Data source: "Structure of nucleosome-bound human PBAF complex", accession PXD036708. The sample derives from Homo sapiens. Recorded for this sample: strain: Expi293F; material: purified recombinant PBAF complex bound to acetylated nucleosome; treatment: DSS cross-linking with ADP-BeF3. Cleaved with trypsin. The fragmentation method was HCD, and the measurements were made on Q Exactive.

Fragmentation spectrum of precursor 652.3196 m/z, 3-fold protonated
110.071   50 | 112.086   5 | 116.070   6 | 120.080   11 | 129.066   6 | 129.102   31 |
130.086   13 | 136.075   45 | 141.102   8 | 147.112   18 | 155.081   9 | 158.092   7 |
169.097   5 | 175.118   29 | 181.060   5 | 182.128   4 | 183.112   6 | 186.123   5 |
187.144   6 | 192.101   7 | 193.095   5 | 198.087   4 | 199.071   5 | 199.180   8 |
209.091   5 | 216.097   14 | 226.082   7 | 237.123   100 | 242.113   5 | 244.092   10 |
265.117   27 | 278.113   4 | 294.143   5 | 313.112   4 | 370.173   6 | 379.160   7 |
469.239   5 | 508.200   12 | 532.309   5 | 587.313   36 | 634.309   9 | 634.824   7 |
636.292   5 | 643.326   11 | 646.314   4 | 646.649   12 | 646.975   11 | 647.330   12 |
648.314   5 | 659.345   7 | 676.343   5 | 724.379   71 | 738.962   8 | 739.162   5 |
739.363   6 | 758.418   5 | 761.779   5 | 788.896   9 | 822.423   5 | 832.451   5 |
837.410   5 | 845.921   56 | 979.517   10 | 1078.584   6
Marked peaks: y_1 +K 147.112, y_5 532.309, y_6 +D 647.330, y_7 +K[Carbamidomethyl] 832.451, y_8 +F 979.517, y_9 +V 1078.584, y_13++ 724.379, y_14++ +E 788.896, y_15++ +N 845.921, b_2 +TY 265.117, b_3 +N 379.160, b_4 +E 508.200, y_1-H2O 129.102, y_1-NH3 130.086, y_15-NH3++ 837.410, a_2 237.123, p-H2O+++ 646.314, p-NH3+++ 646.649, int. PG 155.081, int. SQ-H2O 198.087, int. SQ 216.097, int. NE-H2O 226.082, int. PGS 242.113, int. NE 244.092, int. YN 278.113, int. PGSQ 370.173, int. PGSQV 469.239, imm. F 120.080, imm. Y 136.075
Hits:
#1 TYNEPGSQVFK[Carbamidomethyl]DANSIK (good, 90%)
PTMs: carbamidomethylation on K11; Formula: C85H131N23O30; Monoisotopic mass: 1953.9432 Da; Precursor error: -3.2 ppm; Share of listed intensity explained: 63%; Cleavages seen: 9 of 16; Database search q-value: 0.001; Protein: Protein polybromo-1 (PBRM1, Q86U86); Residues: 261-277; Taxon: Homo sapiens; Precursor neutral mass: 1953.937 Da; Residues the ladder does not order: T1-Y2, P5-Q8, A13-I16